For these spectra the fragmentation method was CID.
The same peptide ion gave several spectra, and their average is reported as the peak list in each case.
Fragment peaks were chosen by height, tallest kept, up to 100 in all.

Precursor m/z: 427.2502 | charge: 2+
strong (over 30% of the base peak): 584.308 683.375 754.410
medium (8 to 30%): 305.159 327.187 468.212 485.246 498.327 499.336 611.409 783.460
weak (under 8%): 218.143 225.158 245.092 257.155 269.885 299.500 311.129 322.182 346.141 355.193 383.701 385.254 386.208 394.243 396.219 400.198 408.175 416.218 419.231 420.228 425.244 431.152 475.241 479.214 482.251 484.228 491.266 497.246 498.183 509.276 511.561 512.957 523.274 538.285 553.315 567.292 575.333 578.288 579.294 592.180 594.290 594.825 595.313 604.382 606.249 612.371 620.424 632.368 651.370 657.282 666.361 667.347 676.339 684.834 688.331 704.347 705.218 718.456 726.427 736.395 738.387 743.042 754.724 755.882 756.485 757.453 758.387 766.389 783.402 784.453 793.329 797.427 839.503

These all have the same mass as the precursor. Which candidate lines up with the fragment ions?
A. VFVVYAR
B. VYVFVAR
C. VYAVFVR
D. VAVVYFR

D.

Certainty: almost certain, 99%
Annotated peaks:
m/z 322.182: y2
m/z 485.246: y3
m/z 584.308: y4
m/z 683.375: y5
m/z 754.410: y6
m/z 305.159: y2-17
m/z 468.212: y3-17
m/z 311.129: internal YF